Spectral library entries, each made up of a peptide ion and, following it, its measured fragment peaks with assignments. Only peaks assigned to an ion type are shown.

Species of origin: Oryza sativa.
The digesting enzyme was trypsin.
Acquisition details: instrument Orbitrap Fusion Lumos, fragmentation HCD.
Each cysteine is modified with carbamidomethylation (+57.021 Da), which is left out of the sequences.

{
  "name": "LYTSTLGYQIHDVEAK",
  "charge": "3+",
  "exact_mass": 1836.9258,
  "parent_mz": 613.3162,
  "Mz": [129.1016,130.0856,136.0748,147.1123,187.1432,215.1383,218.1484,249.1586,272.1229,277.1538,290.1328,446.2621,551.7731,561.2870,580.2911,636.8355,698.3458,781.3953,811.4309,922.4609,939.4877,1102.5538,1103.5605,1159.5723,1272.6495],
  "I": [11,7,100,7,14,8,29,95,15,26,11,9,7,14,17,14,34,11,23,12,20,10,10,45,17],
  "ion": ["y1-H2O","y1-NH3","Imm-Y","y1","internal-TL-CO","internal-TL","y2","a2","internal-TST-H2O","b2","internal-TST","y4","y9²⁺","y5","y10²⁺","y11²⁺","y6","y14²⁺","y7","y8-NH3","y8","y9","y9 M+1","y10","y11"]
}
Conf.: secure, 99%